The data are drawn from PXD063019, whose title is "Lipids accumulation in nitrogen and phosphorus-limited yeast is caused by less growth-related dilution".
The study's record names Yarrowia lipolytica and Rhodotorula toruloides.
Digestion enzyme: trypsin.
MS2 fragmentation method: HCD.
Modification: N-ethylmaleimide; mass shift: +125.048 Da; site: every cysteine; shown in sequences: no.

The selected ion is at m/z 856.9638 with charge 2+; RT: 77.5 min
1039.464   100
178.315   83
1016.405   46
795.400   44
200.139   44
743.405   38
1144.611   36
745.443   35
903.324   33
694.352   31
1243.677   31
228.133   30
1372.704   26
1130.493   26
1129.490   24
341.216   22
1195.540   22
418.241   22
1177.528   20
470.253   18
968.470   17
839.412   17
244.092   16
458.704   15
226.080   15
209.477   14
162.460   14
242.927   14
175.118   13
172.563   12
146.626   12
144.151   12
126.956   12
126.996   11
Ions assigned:
- y7, 745.443
- y10, 1144.611
- y11, 1243.677
- y12, 1372.704
- y13 2+, 743.405
- b2, 228.133
- b3, 341.216
- b4, 470.253
- b8, 968.470
- a2, 200.139
Plausible peptides:
* NILEVDFHPLSITSK	90%
Modifications: none | Theoretical neutral mass: 1711.9145 Da | Error: -0.8 ppm | Bond coverage: 5 of 14 | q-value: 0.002 | Protein: Eukaryotic translation initiation factor 3 subunit A (TIF32, A0A511K8Y7) | Measured neutral mass: 1711.913 Da | Termini: one end was not made by the enzyme | Order taken from the database: N1-I2, D6-H8, P9-K15